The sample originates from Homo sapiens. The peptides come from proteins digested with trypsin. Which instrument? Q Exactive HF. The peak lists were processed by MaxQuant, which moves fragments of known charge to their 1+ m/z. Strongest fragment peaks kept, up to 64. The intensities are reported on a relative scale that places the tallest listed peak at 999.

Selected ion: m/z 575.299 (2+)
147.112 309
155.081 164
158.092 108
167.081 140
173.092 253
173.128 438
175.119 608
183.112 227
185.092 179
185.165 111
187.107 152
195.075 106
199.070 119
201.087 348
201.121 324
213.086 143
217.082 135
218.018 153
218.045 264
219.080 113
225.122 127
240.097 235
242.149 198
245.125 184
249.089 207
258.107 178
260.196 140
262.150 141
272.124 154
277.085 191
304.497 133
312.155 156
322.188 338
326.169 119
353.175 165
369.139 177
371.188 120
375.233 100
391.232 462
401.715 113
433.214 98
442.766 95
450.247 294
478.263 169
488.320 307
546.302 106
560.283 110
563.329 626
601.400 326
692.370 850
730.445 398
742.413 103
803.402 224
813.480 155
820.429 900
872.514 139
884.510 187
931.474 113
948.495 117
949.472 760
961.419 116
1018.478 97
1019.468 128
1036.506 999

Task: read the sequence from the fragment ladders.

Taking the precursor at m/z 575.299 with its charge of 2+, we get a neutral mass of 1148.583 Da.

y series | from C-terminus | start H2O + H+ (19.018):
y1 175.119: +156.101 = R
y2 322.188: +147.069 = F
y3 450.247: +128.059 = Q
y4 563.329: +113.082 = L/I
y5 692.370: +129.041 = E
y6 820.429: +128.059 = Q
y7 949.472: +129.043 = E
y8 1036.506: +87.034 = S
Delta mass, final y ion to intact peptide (MH+): 113.08 = L/I

So the match is LSEQELQFR, and its mass works out to 1148.583 Da. The steps do not tell L from I, so the letters chosen there are not shown by the ladders.

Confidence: firm
Labelled peaks: 158.092 [y1-NH3]; 173.128 [a2]; 175.119 [y1]; 183.112 [b2-H2O]; 199.070 [int SE-H2O]; 201.121 [b2]; 217.082 [int SE]; 240.097 [int EQ-H2O]; 242.149 [int LQ]; 258.107 [int EQ]; 312.155 [b3-H2O]; 322.188 [y2]; 401.715 [y6-H2O++]; 433.214 [y3-NH3]; 450.247 [y3]; 546.302 [y4-NH3]; 563.329 [y4]; 692.370 [y5]; 803.402 [y6-NH3]; 820.429 [y6]; 949.472 [y7]; 1019.468 [y8-NH3]; 1036.506 [y8]